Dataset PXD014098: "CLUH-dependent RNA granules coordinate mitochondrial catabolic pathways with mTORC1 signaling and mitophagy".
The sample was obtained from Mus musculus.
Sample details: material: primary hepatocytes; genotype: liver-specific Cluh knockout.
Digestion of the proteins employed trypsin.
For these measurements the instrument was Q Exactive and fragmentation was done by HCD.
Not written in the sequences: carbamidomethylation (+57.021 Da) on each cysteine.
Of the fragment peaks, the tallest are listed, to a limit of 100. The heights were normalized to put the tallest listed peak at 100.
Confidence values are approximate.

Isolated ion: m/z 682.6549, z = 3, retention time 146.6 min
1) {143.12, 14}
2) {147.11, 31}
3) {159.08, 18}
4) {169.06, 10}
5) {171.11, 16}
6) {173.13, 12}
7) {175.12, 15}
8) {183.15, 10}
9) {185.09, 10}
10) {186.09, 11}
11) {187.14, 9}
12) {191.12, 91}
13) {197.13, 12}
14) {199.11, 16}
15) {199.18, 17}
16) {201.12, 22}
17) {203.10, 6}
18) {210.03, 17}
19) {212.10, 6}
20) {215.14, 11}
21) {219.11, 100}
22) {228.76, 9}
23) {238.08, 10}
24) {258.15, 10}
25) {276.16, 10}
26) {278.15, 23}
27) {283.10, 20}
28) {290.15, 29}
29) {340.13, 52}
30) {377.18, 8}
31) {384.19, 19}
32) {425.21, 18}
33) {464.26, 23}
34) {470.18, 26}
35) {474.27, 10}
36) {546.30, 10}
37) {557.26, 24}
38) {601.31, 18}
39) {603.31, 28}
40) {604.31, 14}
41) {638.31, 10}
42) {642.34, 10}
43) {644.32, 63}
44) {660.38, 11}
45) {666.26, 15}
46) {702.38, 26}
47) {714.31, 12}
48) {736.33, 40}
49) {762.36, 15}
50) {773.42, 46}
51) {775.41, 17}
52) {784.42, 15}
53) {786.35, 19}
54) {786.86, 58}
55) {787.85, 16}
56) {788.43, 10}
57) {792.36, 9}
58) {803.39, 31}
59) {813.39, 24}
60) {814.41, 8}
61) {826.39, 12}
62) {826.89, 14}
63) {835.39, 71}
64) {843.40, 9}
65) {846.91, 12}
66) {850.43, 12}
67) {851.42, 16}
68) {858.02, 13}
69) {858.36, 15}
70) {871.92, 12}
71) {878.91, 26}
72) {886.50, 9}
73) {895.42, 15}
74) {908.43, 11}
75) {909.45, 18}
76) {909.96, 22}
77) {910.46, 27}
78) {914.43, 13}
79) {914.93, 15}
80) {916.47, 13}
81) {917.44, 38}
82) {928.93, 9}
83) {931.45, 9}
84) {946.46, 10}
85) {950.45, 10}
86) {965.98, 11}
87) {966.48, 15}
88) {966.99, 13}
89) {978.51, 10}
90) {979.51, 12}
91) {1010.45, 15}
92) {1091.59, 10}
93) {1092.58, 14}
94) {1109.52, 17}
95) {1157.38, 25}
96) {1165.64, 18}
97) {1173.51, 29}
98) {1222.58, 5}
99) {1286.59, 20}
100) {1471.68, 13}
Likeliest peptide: FAASPTGQLYDM[Oxidation]FHSVMK (0.99)
Modifications: oxidation on M12; Elemental formula: C92H136N22O27S2; Calculated mass: 2044.9387 Da; Precursor mass error: +2.1 ppm
Fragment annotation: 147.11 -> y1, 191.12 -> a2, 219.11 -> b2, 278.15 -> y2, 290.15 -> b3, 377.18 -> b4, 384.19 -> int. PTGQ, 464.26 -> y4, 601.31 -> y5, 786.86 -> y13++, 803.39 -> y14-CH4SO++, 826.39 -> y14-H2O++, 826.89 -> y14-NH3++, 835.39 -> y14++, 846.91 -> y15-CH4SO++, 878.91 -> y15++, 895.42 -> y7, 914.43 -> y16++, 914.93 -> y16++ iso1, 1010.45 -> y8, 1109.52 -> y9-CH4SO, 1173.51 -> y9, 1286.59 -> y10, 1471.68 -> y12